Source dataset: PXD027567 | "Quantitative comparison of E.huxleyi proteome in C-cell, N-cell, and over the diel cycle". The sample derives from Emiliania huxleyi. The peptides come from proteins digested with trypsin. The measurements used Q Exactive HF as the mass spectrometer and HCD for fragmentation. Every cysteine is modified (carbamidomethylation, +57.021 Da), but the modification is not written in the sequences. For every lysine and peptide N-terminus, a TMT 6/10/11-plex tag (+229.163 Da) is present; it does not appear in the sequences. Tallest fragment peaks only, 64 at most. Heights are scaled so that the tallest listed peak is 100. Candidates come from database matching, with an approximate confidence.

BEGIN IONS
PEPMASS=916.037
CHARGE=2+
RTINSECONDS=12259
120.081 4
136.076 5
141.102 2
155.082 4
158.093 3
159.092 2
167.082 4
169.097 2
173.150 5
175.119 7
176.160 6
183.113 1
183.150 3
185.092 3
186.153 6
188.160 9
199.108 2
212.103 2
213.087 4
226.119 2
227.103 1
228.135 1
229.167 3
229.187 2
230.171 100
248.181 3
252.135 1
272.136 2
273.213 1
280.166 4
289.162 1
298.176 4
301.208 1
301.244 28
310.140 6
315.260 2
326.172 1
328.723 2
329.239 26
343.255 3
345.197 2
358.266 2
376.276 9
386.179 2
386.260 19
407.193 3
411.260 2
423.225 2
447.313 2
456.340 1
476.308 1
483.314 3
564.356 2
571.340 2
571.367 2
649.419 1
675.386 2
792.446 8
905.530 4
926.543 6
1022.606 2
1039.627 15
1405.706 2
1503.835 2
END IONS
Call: VGPPPDLPSLLLNNR - 0.99
Modified residues: only the fixed ones
Intensity explained: 69%
Bond coverage: 7 of 14
Residues whose order the peaks leave open: P4-D6, P8-N13
Matched peaks: tag ion (230.171), a1 (301.244), b1 (329.239), b2 (386.260), y9 (1039.627), b6 (792.446), y1 (175.119), PPD internal (310.140), y8 (926.543), b7 (905.530), LPS-18 internal (280.166), LPS internal (298.176), b3 (483.314), PPPD internal (407.193), y1-17 (158.093), LPSL internal (411.260), y3-17 (386.179), a2 (358.266), y9-17 (1022.606), PPDL internal (423.225), y2-17 (272.136), GPP internal (252.135), PDL internal (326.172), y2 (289.162)